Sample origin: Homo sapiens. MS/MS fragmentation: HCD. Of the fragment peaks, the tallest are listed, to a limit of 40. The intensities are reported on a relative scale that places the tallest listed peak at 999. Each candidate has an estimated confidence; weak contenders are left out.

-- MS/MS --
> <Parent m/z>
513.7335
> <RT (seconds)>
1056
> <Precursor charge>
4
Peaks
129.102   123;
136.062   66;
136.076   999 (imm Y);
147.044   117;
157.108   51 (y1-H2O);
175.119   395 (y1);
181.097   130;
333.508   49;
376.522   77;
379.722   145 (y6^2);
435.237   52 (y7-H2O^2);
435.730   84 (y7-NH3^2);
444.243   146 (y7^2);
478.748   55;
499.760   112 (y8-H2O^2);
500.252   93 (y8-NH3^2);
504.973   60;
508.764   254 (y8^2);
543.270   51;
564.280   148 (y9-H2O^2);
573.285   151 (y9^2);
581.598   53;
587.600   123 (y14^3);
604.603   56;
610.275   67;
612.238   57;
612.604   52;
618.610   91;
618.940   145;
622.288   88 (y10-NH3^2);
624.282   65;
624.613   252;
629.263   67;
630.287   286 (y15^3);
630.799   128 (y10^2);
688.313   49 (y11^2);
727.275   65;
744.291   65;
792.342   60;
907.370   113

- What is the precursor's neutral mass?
  Multiplying (m/z − 1.00728) by 4 gives a neutral mass of 2050.905 Da.

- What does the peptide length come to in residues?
  Its length is 16 residues.

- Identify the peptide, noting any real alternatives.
  YQRNDDDEEEAARERR
Match probability: 99%

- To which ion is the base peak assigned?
  The peak at m/z 136.076 belongs to imm Y, i.e. the immonium ion of tyrosine.

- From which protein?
  Caldesmon (CALD1, Q05682), residues 27 to 42.

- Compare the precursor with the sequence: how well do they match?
  The expected m/z is 513.7336, making the error -0.2 ppm.